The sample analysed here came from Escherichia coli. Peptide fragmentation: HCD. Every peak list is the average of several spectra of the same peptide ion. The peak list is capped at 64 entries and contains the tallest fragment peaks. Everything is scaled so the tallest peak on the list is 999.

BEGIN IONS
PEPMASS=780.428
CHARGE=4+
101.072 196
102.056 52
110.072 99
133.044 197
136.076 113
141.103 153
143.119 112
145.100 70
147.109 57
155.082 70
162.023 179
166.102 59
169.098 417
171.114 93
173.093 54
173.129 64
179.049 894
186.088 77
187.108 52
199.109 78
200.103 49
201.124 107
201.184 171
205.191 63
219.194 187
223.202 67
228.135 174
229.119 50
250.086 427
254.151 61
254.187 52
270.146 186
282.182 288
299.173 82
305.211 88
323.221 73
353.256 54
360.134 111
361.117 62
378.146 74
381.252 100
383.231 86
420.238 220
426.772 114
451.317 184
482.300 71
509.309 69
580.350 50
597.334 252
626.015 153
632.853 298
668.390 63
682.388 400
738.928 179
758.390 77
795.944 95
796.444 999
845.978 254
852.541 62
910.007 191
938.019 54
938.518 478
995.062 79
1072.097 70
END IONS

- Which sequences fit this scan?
  [+304.2054]-DK[+304.2054]PEDAVLDVQGIATVTPAIVQAC[+57.0215] 99%

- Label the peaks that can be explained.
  {"y1": 179.049, "y2": 250.086, "y3": 378.146, "y7": 758.390, "b1": 420.238, "b2": 852.541, "b2++": 426.772, "b5++": 597.334, "b6++": 632.853, "b7++": 682.388, "b8++": 738.928, "b9++": 796.444, "b10++": 845.978, "b11++": 910.007, "b12++": 938.518, "b13++": 995.062, "y3-H2O": 360.134, "y3-NH3": 361.117, "b15-H2O++": 1072.097, "int PA-CO": 141.103, "int AV-CO": 143.119, "int AT-CO": 145.100, "int AT-H2O": 155.082, "int PA": 169.098, "int AV": 171.114, "int AT": 173.093, "int TV-CO": 173.129, "int QG": 186.088, "int TP": 199.109, "int QA": 200.103, "int TV": 201.124, "int VQ": 228.135, "int LD": 229.119, "int TPA": 270.146, "int PAI": 282.182, "int QGI": 299.173, "int PAIV": 381.252, "int TPAI": 383.231, "int PAIVQ": 509.309, "int PAIVQA": 580.350, "immonium Q": 101.072, "immonium E": 102.056, "immonium C(cam)": 133.044, "tag ion": 305.211}

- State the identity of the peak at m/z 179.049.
  The identity of the m/z 179.049 peak is y1: the last residue (C), charge 1+.